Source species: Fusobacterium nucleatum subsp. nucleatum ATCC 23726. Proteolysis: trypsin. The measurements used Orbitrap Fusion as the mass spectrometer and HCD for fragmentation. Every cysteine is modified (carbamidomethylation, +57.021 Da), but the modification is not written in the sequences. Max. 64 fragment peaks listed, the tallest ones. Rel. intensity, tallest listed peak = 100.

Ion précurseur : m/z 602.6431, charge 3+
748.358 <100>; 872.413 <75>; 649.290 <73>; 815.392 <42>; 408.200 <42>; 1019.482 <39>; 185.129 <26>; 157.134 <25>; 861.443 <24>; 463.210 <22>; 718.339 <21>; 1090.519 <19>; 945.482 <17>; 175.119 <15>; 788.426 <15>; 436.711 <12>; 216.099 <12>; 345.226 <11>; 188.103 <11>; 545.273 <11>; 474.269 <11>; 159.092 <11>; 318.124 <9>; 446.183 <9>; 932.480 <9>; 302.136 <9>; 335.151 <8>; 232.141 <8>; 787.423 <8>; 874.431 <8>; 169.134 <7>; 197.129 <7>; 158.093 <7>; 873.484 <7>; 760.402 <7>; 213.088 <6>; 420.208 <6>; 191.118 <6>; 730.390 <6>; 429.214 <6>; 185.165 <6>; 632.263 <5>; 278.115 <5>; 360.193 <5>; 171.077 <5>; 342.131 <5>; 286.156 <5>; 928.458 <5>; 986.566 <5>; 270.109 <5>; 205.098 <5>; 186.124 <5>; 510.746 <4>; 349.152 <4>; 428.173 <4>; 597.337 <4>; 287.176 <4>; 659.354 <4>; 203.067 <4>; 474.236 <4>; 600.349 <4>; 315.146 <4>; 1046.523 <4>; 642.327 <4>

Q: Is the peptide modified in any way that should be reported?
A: No, there is none to report.

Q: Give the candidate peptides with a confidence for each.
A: NTGKPVYNAIVWQCR (prob. 0.99)

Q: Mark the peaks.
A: internal AI-28 = 157.13 | y1-17 = 158.09 | imm W = 159.09 | internal PV-28 = 169.13 | y1 = 175.12 | internal AI = 185.13 | internal GK = 186.12 | a2 = 188.10 | internal PV = 197.13 | b2 = 216.10 | internal YN = 278.12 | internal VW = 286.16 | internal WQ = 315.15 | y2-17 = 318.12 | y2 = 335.15 | internal YNA = 349.15 | internal PVY = 360.19 | b8-17^2+ = 429.21 | y3-17 = 446.18 | y3 = 463.21 | internal PVYN = 474.24 | internal PVYNA = 545.27 | b6 = 597.34 | y4-17 = 632.26 | y4 = 649.29 | y5 = 748.36 | b7 = 760.40 | y6 = 861.44 | b9-17 = 928.46 | y7 = 932.48 | b9 = 945.48 | y8 = 1046.52

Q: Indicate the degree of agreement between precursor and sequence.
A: Theoretical m/z = 602.6420, thus error = +1.8 ppm.